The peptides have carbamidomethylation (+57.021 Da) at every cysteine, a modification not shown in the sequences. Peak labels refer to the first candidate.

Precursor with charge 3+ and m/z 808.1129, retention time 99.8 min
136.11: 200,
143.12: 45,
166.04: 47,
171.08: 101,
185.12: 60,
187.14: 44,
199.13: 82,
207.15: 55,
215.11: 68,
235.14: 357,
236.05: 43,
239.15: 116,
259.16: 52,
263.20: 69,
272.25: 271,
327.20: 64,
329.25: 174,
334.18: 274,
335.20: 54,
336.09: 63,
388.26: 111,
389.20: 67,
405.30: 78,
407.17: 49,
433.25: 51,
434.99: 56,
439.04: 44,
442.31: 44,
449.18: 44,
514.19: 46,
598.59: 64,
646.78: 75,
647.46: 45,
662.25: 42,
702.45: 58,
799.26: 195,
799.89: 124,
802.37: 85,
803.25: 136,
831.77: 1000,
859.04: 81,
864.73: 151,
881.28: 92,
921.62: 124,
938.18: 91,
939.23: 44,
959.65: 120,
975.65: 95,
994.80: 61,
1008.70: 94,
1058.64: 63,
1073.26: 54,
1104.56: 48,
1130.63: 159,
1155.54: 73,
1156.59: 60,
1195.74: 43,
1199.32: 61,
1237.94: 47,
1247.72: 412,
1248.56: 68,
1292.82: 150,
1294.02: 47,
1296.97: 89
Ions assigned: y3 = 329.25, y4 = 442.31, y6 = 702.45, y9 = 959.65, y10 = 1058.64, y11 = 1195.74, y11(2+) = 598.59, y12 = 1292.82, y15(2+) = 831.77, y16(2+) = 881.28, y17(2+) = 938.18, y18(2+) = 994.80, b3 = 272.25, b6 = 662.25, b10 = 1130.63, a2 = 187.14, immonium Y = 136.11, y12 M+1 = 1294.02
First choice: VDGYLNVLQQPHVGTVFLIPGR
Estimated probability: 99%
Modified residues: none
Formula: C112H176N30O30
Monoisotopic mass: 2421.3169 Da
Share of listed intensity explained: 39%
Protein match: Phosphohydrolase (MSMEG_1061, A0QRB9)
Residues: 86-107
Taxon: Mycolicibacterium smegmatis
Measured neutral mass: 2421.317 Da
Residues whose order the peaks leave open: V1-G3, L8-Q10, G14-V16, F17-L18, P20-R22

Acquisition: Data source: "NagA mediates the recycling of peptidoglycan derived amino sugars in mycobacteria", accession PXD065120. Species: Mycolicibacterium smegmatis. Proteins were proteolysed with trypsin. These spectra were measured on Orbitrap Fusion. The fragment scans are low resolution (about ±0.5 m/z).